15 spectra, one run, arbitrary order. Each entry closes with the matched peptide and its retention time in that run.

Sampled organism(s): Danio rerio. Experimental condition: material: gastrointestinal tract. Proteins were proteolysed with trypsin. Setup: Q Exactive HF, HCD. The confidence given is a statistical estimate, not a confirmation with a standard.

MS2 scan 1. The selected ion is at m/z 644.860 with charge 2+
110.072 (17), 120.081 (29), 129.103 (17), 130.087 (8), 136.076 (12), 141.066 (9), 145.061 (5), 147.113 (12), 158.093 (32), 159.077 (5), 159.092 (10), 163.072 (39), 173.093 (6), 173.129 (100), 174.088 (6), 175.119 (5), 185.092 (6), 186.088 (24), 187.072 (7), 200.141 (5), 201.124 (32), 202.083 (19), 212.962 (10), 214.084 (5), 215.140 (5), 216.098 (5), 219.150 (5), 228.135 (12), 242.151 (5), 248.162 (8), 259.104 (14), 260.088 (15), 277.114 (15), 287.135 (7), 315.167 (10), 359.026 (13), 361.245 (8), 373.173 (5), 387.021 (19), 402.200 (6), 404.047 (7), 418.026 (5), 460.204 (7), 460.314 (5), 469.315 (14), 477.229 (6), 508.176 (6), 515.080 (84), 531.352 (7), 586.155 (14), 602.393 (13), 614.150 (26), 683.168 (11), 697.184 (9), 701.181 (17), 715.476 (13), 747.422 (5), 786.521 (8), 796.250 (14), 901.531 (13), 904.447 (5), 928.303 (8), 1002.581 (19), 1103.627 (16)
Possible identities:
1. NATTDALAAVLTK [99%]
Matched peaks:
- 129.103: y1-H2O
- 130.087: y1-NH3
- 147.113: y1
- 158.093: a2
- 186.088: b2
- 242.151: int(AAV)
- 248.162: y2
- 287.135: b3
- 361.245: y3
- 460.314: y4
- 531.352: y5
- 602.393: y6
- 715.476: y7
- 786.521: y8
- 901.531: y9
- 1002.581: y10
- 1103.627: y11
tR = 69.9 min

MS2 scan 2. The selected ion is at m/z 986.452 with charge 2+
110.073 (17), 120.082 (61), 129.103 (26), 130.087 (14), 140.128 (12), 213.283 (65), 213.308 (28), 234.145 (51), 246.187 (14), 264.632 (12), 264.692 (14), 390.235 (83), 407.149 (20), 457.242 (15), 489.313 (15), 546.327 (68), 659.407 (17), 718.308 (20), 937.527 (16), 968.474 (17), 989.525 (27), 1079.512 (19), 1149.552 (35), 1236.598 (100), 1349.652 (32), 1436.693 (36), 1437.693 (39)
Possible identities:
1. GDFSESLSC[+57.0215]SNEIGVGVSK [99%]
Matched peaks:
- 120.082: imm F
- 129.103: y1-H2O
- 130.087: y1-NH3
- 234.145: y2
- 390.235: y4
- 407.149: b4
- 489.313: y5
- 546.327: y6
- 659.407: y7
- 718.308: b7-H2O
- 989.525: y10
- 1149.552: y11
- 1236.598: y12
- 1349.652: y13
- 1436.693: y14
- 1437.693: y14 isotope
tR = 55.0 min

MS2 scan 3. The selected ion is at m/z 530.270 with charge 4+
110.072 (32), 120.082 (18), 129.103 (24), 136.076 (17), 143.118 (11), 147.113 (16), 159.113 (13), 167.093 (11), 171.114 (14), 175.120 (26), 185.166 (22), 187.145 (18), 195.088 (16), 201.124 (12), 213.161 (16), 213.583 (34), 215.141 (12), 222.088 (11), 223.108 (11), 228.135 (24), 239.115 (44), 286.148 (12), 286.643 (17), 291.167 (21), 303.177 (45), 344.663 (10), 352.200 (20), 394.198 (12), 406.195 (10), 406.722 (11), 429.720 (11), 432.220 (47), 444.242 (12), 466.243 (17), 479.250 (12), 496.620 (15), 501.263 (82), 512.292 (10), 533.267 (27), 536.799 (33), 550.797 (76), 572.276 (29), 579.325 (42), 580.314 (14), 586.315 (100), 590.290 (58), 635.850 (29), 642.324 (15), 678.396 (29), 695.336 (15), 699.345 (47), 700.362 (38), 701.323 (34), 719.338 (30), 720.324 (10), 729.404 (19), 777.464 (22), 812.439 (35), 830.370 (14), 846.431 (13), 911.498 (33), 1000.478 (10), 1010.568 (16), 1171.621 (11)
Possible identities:
1. LTVHLGEHNVAVEEGTEQR [99%]
Matched peaks:
- 110.072: imm H
- 143.118: int(LG-CO)
- 171.114: int(LG)
- 175.120: y1
- 187.145: a2
- 201.124: int(TV)
- 215.141: b2
- 286.148: y2-NH3
- 286.643: y5-H2O++
- 303.177: y2
- 432.220: y3
- 444.242: b8++
- 501.263: b9++
- 533.267: y4
- 550.797: b10++
- 572.276: y5-H2O
- 586.315: b11++
- 590.290: y5
- 635.850: b12++
- 700.362: b13++
- 701.323: y6-H2O
- 719.338: y6
- 830.370: y7-H2O
- 1000.478: y9-H2O
- 1171.621: b11
tR = 40.5 min

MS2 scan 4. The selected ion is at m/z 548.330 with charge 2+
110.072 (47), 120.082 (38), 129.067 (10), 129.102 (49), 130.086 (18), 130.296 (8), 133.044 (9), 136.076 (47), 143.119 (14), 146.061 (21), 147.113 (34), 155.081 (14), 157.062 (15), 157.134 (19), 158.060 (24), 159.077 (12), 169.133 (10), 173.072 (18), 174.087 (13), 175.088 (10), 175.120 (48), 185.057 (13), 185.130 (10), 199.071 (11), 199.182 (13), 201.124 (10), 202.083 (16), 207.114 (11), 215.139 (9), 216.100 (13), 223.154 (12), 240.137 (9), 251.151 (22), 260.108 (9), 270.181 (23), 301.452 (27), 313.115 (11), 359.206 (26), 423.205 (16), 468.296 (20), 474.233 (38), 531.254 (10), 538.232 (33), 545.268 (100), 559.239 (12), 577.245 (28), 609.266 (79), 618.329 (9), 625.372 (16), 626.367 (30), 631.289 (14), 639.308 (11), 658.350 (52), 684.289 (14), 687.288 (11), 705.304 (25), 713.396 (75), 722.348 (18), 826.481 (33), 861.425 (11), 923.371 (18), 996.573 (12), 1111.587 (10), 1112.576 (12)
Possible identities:
1. VGLISTGPPVR [99%]
Matched peaks:
- 129.102: a2
- 175.120: y1
- 270.181: b3
- 468.296: y4
- 626.367: y6
- 713.396: y7
- 826.481: y8
- 996.573: y10
tR = 37.2 min

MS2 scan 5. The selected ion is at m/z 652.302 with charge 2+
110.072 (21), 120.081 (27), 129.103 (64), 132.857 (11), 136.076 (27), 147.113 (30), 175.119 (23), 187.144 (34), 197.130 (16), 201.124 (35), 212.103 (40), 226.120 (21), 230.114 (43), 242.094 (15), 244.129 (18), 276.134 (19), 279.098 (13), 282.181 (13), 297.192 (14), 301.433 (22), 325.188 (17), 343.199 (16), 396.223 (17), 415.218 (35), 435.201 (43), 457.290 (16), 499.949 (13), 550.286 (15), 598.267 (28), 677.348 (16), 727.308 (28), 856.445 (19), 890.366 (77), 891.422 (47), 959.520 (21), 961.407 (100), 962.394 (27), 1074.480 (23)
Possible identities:
1. GATLAYEYC[+57.0215]QK [99%]
Matched peaks:
- 129.103: y1-H2O
- 136.076: imm Y
- 147.113: y1
- 212.103: b3-H2O
- 230.114: b3
- 325.188: b4-H2O
- 343.199: b4
- 396.223: b5-H2O
- 435.201: y3
- 598.267: y4
- 727.308: y5
- 890.366: y6
- 961.407: y7
- 1074.480: y8
tR = 28.0 min

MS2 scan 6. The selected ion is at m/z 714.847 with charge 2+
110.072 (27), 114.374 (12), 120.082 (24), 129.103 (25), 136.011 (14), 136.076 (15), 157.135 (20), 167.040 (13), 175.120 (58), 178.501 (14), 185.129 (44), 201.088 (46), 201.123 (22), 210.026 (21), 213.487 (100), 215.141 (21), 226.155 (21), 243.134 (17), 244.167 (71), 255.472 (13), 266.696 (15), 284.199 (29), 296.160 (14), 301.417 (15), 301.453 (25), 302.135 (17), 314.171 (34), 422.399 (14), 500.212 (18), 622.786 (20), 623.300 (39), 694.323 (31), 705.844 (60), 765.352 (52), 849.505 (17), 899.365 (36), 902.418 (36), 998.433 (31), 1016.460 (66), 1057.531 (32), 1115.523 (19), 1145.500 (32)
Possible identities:
1. EALVNHAEAFGDR [99%]
Matched peaks:
- 110.072: imm H
- 120.082: imm F
- 157.135: int(AL-CO)
- 175.120: y1
- 185.129: int(AL)
- 201.088: b2
- 284.199: int(ALV)
- 296.160: b3-H2O
- 314.171: b3
- 500.212: y9-NH3++
- 694.323: y6
- 705.844: precursor-H2O++
- 765.352: y7
- 902.418: y8
- 998.433: y9-H2O
- 1016.460: y9
- 1115.523: y10
tR = 29.0 min

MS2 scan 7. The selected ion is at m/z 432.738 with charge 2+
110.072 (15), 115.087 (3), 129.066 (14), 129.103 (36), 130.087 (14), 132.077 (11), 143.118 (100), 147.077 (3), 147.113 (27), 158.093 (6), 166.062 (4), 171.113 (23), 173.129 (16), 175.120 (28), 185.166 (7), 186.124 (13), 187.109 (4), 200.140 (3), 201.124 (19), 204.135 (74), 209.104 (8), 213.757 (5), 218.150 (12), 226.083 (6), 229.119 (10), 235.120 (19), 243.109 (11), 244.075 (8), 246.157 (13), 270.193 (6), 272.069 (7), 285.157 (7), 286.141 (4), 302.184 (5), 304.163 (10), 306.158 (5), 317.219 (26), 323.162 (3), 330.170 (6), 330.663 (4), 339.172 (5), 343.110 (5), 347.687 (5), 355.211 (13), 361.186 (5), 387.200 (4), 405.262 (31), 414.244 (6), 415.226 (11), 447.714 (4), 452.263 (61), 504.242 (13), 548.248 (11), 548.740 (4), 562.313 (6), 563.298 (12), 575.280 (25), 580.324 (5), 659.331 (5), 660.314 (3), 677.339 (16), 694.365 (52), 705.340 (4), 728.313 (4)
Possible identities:
1. GLNQPHAK [99%]
Matched peaks:
- 110.072: imm H
- 129.103: y1-H2O
- 130.087: y1-NH3
- 143.118: a2
- 147.113: y1
- 171.113: b2
- 200.140: y2-H2O
- 201.124: y2-NH3
- 209.104: int(HA)
- 218.150: y2
- 235.120: int(PH)
- 243.109: int(NQ)
- 285.157: b3
- 306.158: int(PHA)
- 339.172: y6-NH3++
- 347.687: y6++
- 355.211: y3
- 452.263: y4
- 563.298: y5-NH3
- 580.324: y5
- 677.339: y6-NH3
- 694.365: y6
tR = 6.2 min

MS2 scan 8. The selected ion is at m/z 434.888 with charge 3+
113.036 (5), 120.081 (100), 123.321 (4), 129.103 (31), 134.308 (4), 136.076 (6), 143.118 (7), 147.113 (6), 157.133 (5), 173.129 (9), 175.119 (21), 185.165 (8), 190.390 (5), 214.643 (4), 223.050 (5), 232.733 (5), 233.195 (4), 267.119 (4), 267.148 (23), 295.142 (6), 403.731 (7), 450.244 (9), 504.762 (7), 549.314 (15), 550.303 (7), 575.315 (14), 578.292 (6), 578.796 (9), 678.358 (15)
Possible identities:
1. FFSDKEVFQR [99%]
Matched peaks:
- 120.081: imm F
- 175.119: y1
- 267.148: a2
- 295.142: b2
- 403.731: y6++
- 450.244: y3
- 504.762: y8++
- 549.314: y4
- 578.292: y9++
- 678.358: y5
tR = 41.9 min

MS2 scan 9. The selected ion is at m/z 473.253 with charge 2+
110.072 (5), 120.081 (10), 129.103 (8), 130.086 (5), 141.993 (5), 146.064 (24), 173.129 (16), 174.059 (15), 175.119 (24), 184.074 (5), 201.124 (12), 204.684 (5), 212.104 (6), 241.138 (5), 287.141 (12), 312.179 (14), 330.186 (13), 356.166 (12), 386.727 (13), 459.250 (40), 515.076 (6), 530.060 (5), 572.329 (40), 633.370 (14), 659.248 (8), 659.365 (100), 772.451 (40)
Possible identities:
1. [+42.0106]-MLSLFHR [99%]
Matched peaks:
- 110.072: imm H
- 120.081: imm F
- 146.064: a1
- 173.129: int(LS-CO)
- 174.059: b1
- 175.119: y1
- 201.124: int(LS)
- 287.141: b2
- 312.179: y2
- 330.186: y5++
- 356.166: b3-H2O
- 386.727: y6++
- 459.250: y3
- 572.329: y4
- 659.365: y5
- 772.451: y6
tR = 72.0 min

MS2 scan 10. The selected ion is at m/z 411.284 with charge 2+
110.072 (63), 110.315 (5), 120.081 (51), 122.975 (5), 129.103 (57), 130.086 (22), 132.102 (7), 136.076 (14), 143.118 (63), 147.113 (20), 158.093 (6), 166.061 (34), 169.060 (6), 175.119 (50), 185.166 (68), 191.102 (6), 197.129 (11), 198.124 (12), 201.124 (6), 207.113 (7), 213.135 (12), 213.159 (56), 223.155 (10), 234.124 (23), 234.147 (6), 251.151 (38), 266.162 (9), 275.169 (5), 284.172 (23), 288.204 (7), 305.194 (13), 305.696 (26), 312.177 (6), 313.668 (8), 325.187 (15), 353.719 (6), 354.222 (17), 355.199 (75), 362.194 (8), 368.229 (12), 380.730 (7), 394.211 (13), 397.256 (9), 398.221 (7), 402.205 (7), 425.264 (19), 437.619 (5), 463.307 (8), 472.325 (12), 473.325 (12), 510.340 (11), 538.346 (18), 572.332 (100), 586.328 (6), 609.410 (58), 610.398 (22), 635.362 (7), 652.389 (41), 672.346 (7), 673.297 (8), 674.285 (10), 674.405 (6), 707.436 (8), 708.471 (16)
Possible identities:
1. IVVLLHK [99%]
Matched peaks:
- 110.072: imm H
- 129.103: y1-H2O
- 130.086: y1-NH3
- 147.113: y1
- 185.166: a2
- 213.159: b2
- 266.162: y2-H2O
- 284.172: y2
- 397.256: y3
- 510.340: y4
- 609.410: y5
- 708.471: y6
tR = 20.1 min

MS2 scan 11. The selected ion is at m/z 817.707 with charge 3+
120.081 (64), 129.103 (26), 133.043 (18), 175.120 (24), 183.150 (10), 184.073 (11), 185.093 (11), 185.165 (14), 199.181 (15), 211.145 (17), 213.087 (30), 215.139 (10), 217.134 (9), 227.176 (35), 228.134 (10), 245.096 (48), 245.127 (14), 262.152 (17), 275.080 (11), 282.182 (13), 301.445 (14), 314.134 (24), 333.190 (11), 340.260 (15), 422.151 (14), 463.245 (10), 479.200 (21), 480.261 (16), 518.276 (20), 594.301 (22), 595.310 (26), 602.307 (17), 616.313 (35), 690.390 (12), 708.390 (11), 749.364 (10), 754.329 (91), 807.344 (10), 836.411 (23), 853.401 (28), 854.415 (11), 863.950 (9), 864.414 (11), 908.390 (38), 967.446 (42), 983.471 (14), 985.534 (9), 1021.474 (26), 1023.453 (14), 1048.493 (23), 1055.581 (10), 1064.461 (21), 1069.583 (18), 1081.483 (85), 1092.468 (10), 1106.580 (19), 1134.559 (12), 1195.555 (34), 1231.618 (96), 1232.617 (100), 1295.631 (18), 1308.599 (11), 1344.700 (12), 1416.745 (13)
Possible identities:
1. FSPM[+15.9949]PFLFC[+57.0215]NINNVC[+57.0215]NFASR [99%]
Matched peaks:
- 120.081: imm F
- 133.043: imm C(cam)
- 175.120: y1
- 245.127: y2-NH3
- 262.152: y2
- 333.190: y3
- 422.151: int(FC[+57.0215]N)
- 479.200: b4
- 480.261: y4
- 594.301: y5
- 602.307: int(PM[+15.9949]PFL)
- 754.329: y6
- 836.411: b7
- 853.401: y7
- 967.446: y8
- 983.471: b8
- 1064.461: y9-NH3
- 1081.483: y9
- 1308.599: y11
tR = 73.9 min

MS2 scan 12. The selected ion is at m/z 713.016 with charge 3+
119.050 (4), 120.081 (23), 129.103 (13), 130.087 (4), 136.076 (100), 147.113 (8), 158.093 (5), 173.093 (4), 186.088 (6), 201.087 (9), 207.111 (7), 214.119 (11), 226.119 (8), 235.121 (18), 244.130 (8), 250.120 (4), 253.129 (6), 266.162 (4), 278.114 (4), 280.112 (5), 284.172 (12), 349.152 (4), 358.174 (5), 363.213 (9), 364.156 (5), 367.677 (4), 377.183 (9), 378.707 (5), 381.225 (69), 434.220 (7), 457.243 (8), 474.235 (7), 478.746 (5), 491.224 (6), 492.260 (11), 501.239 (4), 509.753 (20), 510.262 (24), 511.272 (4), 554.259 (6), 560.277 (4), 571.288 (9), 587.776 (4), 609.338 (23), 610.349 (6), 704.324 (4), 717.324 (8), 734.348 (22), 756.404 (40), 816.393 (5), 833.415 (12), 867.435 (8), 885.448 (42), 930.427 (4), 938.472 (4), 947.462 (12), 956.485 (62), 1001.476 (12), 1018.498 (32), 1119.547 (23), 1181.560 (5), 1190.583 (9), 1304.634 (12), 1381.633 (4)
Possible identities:
1. DKNVNYVNAYAEFVEPHK [99%]
Matched peaks:
- 120.081: imm F
- 129.103: y1-H2O
- 130.087: y1-NH3
- 136.076: imm Y
- 147.113: y1
- 158.093: int(NA-CO)
- 173.093: int(AE-CO)
- 186.088: int(NA)
- 201.087: int(AE)
- 214.119: int(NV)
- 226.119: b2-H2O
- 235.121: int(PH)
- 244.130: b2
- 250.120: int(NY-CO)
- 266.162: y2-H2O
- 278.114: int(NY)
- 284.172: y2
- 349.152: int(NAY)
- 358.174: b3
- 363.213: y3-H2O
- 367.677: b6++
- 377.183: int(VNY)
- 378.707: y6++
- 381.225: y3
- 434.220: y7-H2O++
- 457.243: b4
- 474.235: b8++
- 478.746: y8++
- 491.224: int(NVNY)
- 492.260: y4-H2O
- 501.239: b9-NH3++
- 509.753: b9++
- 510.262: y4
- 554.259: b5-NH3
- 560.277: y9++
- 571.288: b5
- 609.338: y5
- 717.324: b6-NH3
- 734.348: b6
- 756.404: y6
- 816.393: b7-NH3
- 833.415: b7
- 867.435: y7-H2O
- 885.448: y7
- 930.427: b8-NH3
- 938.472: y8-H2O
- 947.462: b8
- 956.485: y8
- 1001.476: b9-NH3
- 1018.498: b9
- 1119.547: y9
- 1181.560: b10
- 1190.583: y10
- 1304.634: y11
- 1381.633: b12
tR = 64.7 min

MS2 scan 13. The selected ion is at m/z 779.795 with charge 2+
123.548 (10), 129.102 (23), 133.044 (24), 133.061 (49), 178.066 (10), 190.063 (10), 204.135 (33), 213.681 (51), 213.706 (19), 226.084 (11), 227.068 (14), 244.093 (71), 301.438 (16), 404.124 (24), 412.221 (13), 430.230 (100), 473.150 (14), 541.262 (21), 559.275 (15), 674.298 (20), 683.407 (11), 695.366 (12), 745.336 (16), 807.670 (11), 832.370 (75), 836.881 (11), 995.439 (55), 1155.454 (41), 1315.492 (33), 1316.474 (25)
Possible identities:
1. DQC[+57.0215]C[+57.0215]YSADEPEGK [99%]
Matched peaks:
- 129.102: y1-H2O
- 133.044: imm C(cam)
- 204.135: y2
- 226.084: b2-H2O
- 227.068: b2-NH3
- 244.093: b2
- 404.124: b3
- 412.221: y4-H2O
- 430.230: y4
- 541.262: y5-H2O
- 559.275: y5
- 674.298: y6
- 745.336: y7
- 832.370: y8
- 995.439: y9
- 1155.454: y10
- 1315.492: y11
tR = 13.5 min

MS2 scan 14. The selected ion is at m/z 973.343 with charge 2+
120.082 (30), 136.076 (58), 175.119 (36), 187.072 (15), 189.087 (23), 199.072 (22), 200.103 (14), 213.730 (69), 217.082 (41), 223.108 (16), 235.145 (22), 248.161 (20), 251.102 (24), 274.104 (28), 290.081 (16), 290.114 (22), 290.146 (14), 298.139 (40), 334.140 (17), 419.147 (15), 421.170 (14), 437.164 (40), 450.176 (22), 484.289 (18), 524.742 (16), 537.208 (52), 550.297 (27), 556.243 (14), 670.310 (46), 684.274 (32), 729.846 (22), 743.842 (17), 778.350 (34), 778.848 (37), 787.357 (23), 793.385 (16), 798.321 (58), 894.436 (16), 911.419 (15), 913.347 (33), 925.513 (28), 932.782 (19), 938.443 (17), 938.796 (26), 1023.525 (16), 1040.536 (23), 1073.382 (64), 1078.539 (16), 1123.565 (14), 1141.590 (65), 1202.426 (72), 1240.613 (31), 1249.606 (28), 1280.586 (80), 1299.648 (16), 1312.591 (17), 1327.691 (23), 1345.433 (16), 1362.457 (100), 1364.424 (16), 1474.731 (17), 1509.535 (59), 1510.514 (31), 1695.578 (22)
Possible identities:
1. YSGEFC[+57.0215]EC[+57.0215]DNFSC[+57.0215]DR [99%]
Matched peaks:
- 120.082: imm F
- 136.076: imm Y
- 175.119: y1
- 187.072: int(GE)
- 223.108: a2
- 251.102: b2
- 274.104: int(SGE)
- 290.081: int(C[+57.0215]E)
- 290.114: b3-H2O
- 290.146: y2
- 334.140: int(GEF)
- 421.170: int(SGEF)
- 437.164: b4
- 450.176: y3
- 537.208: y4
- 684.274: y5
- 798.321: y6
- 913.347: y7
- 1073.382: y8
- 1202.426: y9
- 1345.433: y10-NH3
- 1362.457: y10
- 1509.535: y11
- 1695.578: y13
tR = 43.1 min

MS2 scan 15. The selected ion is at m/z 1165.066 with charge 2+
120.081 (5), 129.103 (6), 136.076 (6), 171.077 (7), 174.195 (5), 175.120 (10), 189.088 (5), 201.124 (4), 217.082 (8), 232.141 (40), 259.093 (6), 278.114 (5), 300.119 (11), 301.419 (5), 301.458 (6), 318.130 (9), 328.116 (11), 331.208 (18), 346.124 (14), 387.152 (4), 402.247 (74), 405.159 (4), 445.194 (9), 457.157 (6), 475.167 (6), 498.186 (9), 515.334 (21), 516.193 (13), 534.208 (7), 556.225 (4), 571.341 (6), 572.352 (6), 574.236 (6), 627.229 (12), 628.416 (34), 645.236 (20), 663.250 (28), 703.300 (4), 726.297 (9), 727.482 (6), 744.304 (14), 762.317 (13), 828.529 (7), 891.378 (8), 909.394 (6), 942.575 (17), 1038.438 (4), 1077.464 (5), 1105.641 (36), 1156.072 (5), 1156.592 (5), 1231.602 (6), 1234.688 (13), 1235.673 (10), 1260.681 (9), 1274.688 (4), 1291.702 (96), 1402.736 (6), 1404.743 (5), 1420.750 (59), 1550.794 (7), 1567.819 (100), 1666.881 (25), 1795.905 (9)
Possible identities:
1. STESEEVFEGEYNTVLIAVGR [99%]
Matched peaks:
- 120.081: imm F
- 136.076: imm Y
- 171.077: b2-H2O
- 175.120: y1
- 189.088: b2
- 201.124: int(TV)
- 217.082: int(ES)
- 232.141: y2
- 259.093: int(EE)
- 278.114: int(YN)
- 300.119: b3-H2O
- 318.130: b3
- 328.116: int(ESE-H2O)
- 331.208: y3
- 346.124: int(ESE)
- 387.152: b4-H2O
- 402.247: y4
- 405.159: b4
- 445.194: int(SEEV)
- 475.167: int(ESEE)
- 515.334: y5
- 516.193: b5-H2O
- 534.208: b5
- 628.416: y6
- 645.236: b6-H2O
- 663.250: b6
- 727.482: y7
- 744.304: b7-H2O
- 762.317: b7
- 828.529: y8
- 891.378: b8-H2O
- 909.394: b8
- 942.575: y9
- 1038.438: b9
- 1105.641: y10
- 1156.072: precursor-H2O++
- 1234.688: y11
- 1274.688: y12-NH3
- 1291.702: y12
- 1402.736: y13-H2O
- 1420.750: y13
- 1550.794: y14-NH3
- 1567.819: y14
- 1666.881: y15
- 1795.905: y16
tR = 73.7 min